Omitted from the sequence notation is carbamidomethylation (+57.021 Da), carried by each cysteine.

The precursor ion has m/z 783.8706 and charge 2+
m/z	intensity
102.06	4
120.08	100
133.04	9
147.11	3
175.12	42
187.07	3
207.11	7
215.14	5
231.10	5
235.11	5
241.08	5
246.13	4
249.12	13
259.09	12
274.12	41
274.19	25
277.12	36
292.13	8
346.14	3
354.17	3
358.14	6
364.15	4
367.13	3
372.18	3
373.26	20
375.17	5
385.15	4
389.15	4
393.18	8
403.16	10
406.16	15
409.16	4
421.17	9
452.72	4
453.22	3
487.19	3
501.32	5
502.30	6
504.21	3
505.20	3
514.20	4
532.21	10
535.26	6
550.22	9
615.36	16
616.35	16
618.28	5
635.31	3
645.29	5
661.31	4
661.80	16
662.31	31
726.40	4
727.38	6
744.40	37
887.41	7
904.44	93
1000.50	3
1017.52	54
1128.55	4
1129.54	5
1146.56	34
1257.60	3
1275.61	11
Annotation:
175.12: y1
274.19: y2
373.26: y3
501.32: y4
616.35: y5
744.40: y6
904.44: y7
452.72: y7^2
1017.52: y8
1146.56: y9
1275.61: y10
292.13: b3
421.17: b4
550.22: b5
727.38: y6-NH3
887.41: y7-NH3
1000.50: y8-NH3
1128.55: y9-H2O
1129.54: y9-NH3
1257.60: y10-H2O
274.12: b3-H2O
403.16: b4-H2O
532.21: b5-H2O
645.29: b6-H2O
393.18: a4
207.11: internal SF-CO
231.10: internal EE-CO
235.11: internal SF
241.08: internal EE-H2O
249.12: internal FE-CO
259.09: internal EE
277.12: internal FE
346.14: internal SFE-H2O
364.15: internal SFE
406.16: internal FEE
102.06: immonium E
120.08: immonium F
133.04: immonium C(cam)
Top hit: GSFEELCQN(deam)QVVR
Conf.: unlikely
Close rivals: GSFEELCQ(deam)NQVVR (unlikely); GSFEELCQNQ(deam)VVR (unlikely)
Taxon: Homo sapiens
Precursor neutral mass: 1565.727 Da

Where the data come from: Sampled organism(s): Homo sapiens. Protease used: trypsin. Spectra were acquired by HCD fragmentation.